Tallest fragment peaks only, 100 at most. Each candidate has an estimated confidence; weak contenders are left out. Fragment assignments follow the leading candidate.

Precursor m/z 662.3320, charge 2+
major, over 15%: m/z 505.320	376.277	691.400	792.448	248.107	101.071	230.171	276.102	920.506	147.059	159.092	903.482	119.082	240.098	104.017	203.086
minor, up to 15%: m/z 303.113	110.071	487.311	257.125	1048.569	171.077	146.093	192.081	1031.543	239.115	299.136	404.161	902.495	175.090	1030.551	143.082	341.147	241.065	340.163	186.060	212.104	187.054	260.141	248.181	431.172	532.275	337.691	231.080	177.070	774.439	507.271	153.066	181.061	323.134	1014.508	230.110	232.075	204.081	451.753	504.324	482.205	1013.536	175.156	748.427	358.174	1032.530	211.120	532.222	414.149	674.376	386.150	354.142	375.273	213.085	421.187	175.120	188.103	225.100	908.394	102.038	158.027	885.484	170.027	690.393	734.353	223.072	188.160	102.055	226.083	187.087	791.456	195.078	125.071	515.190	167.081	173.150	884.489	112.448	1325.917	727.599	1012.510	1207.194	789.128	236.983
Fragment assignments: y(2) (505.320) | y(1) (376.277) | y(3) (691.400) | y(4) (792.448) | a(2) (248.107) | immonium Q (101.071) | intact tag (230.171) | b(2) (276.102) | y(5) (920.506) | immonium W (159.092) | y(5)-NH3 (903.482) | C(pam)Q internal (303.113) | y(2)-H2O (487.311) | QQ internal (257.125) | y(6) (1048.569) | y(6)-NH3 (1031.543) | b(3) (404.161) | y(5)-H2O (902.495) | y(6)-H2O (1030.551) | QQT-H2O internal (340.163) | C(pam)QQ internal (431.172) | y(4)-H2O (774.439) | y(5)-H2O++ (451.753) | QQT internal (358.174) | b(4) (532.222) | y(3)-NH3 (674.376) | b(3)-H2O (386.150) | immonium E (102.055) | b(4)-NH3 (515.190)
Sequences that fit:
1) TC(pam)QQTWEK(tmt) | firm, 99%
PTMs: propionamide on C2 and a TMT 6/10/11-plex tag on K8 | Elemental formula: C54[13C]4H91N14[15N]O18S | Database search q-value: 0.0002 | Protein: V-type proton ATPase subunit C 1 (Atp6v1c1, Q9Z1G3) | Residues: 14-21 | Neutral mass: 1322.649 Da

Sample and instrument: The sample was obtained from Mus musculus. Experimental condition: material: brain myelin; mixed conditions: wild type and FA2H knockout at 6, 13 and 17 months. The sample was digested using trypsin. MS used: LTQ Orbitrap Velos. These are deconvoluted peaks, so an ion of higher charge, the precursor included, can appear at its 1+ m/z.